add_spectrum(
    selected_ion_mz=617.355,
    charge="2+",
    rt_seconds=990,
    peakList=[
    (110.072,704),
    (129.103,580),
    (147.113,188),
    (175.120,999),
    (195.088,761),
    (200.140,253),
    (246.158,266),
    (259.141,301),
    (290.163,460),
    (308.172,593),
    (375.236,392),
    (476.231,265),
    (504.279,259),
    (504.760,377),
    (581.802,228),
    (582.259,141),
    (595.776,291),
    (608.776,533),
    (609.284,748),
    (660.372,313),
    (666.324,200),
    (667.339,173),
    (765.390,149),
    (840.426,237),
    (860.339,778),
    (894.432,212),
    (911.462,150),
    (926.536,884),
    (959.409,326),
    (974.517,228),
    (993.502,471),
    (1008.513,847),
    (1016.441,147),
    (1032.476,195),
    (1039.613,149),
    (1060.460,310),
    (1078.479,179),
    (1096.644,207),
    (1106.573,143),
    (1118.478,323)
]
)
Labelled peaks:
147.11,y1
926.54,y8
1039.61,y9
1096.64,y10
195.09,b2
308.17,b3
974.52,b9
129.10,y1-H2O
290.16,b3-H2O
667.34,internal PIEQQA
110.07,H immonium
Putative peptide: HGLPIEQQAIK, probability 0.99
PTMs: none
Explained intensity: 33%
Cleavages seen: 5 of 10
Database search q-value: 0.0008
Specificity: one end was not made by the enzyme

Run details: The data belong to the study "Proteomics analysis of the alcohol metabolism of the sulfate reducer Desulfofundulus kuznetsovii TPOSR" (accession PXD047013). The sample derives from Desulfofundulus sp. TPOSR. Sample details: strain: TPOSR (DSM 110707); genome: GCF_011393055.1; material: cells; treatment: lactate (20 mM) as electron donor; time: mid-exponential phase. Protein cleavage by trypsin. MS instrument: Orbitrap Exploris 480 | fragmentation: HCD.